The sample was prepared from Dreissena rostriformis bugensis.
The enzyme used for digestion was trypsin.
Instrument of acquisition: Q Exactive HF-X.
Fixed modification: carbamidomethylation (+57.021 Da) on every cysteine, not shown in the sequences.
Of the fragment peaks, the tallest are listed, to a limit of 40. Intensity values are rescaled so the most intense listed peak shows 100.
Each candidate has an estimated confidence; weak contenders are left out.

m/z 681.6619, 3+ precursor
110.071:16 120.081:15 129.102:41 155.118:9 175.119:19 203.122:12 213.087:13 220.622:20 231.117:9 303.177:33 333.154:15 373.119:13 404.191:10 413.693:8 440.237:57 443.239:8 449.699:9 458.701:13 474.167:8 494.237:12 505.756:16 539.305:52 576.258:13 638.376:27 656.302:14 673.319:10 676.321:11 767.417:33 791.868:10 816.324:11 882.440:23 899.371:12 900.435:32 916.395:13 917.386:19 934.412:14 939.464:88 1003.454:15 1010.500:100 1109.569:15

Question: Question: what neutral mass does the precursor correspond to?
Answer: Mass (neutral) 2041.964 Da, computed as (m/z − 1.00728) × 3.

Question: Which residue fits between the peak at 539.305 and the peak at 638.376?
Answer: Gap: 99.071 | Match: valine (V) | Residue mass: 99.068

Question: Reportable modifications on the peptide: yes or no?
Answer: The answer is no.

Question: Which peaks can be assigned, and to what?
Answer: 175.119 y1+ +R, 303.177 y3+ +GA, 440.237 y4+ +H, 220.622 y4++, 539.305 y5+ +V, 638.376 y6+ +V, 767.417 y7+ +E, 882.440 y8+ +D, 939.464 y9+ +G, 1010.500 y10+ +A, 505.756 y10++, 1109.569 y11+ +V, 791.868 y15++, 333.154 b3+ +QGF, 934.412 b8+, 443.239 b4-H2O+, 656.302 b6-NH3+, 916.395 b8-H2O+, 917.386 b8-NH3+, 458.701 b8-H2O++, 213.087 internal PD, 373.119 internal PDC, 474.167 internal PDCT, 110.071 H immonium, 120.081 F immonium

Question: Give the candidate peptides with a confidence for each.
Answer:
1. QGFKPDCTVAGDEVVHGAR (confidence 99%)

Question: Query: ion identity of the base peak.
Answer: The m/z 1010.500 peak is y10+, meaning the last 10 residues (AGDEVVHGAR), charge 1+.